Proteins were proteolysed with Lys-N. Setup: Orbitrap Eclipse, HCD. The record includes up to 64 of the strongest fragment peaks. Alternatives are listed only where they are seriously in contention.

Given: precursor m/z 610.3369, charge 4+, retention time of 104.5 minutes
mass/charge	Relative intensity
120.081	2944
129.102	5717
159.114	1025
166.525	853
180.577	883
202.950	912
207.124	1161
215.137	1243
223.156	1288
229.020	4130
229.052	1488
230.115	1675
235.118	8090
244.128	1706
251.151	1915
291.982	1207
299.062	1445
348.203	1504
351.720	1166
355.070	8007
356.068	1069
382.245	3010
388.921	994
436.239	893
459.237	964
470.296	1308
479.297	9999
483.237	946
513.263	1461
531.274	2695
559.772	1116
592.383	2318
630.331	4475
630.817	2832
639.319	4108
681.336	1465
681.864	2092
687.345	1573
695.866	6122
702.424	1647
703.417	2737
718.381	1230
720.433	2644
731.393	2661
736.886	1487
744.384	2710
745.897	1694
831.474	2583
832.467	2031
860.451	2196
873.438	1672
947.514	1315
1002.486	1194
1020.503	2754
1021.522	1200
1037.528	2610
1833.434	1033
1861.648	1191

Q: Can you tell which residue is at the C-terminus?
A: Residue: leucine or isoleucine (L/I).

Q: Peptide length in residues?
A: 21 residues.

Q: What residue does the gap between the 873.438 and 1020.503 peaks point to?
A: Taking the difference yields 147.065, in agreement with phenylalanine (F), residue mass 147.068.

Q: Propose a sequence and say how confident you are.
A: KDSLSVNEFKELVTQQLPHLL
Posterior probability: 0.99

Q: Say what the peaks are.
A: 120.081 = imm F | 207.124 = internal-PH-CO | 223.156 = internal-HL-CO | 230.115 = internal-TQ | 235.118 = internal-PH | 244.128 = b_2 | 251.151 = internal-HL | 348.203 = internal-LPH | 382.245 = y_3 | 470.296 = internal-KELV | 479.297 = y_4 | 513.263 = b_5-H2O | 531.274 = b_5 | 592.383 = y_5 | 630.817 = b_11-NH3^2 | 639.319 = b_11^2 | 687.345 = b_12-NH3^2 | 695.866 = b_12^2 | 703.417 = y_6-NH3 | 720.433 = y_6 | 736.886 = b_13-NH3^2 | 744.384 = b_7 | 831.474 = y_7-NH3 | 873.438 = b_8 | 1002.486 = b_9-H2O | 1020.503 = b_9

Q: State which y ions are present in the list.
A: y3, y4, y5 and y6.

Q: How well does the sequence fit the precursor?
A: Expected m/z 610.3377; deviation -1.3 ppm.

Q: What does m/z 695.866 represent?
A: m/z 695.866 is identified as b_12^2, representing the first 12 residues (KDSLSVNEFKEL), charge 2+.

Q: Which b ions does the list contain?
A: b2, b5, b7, b8, b9, b11 and b12.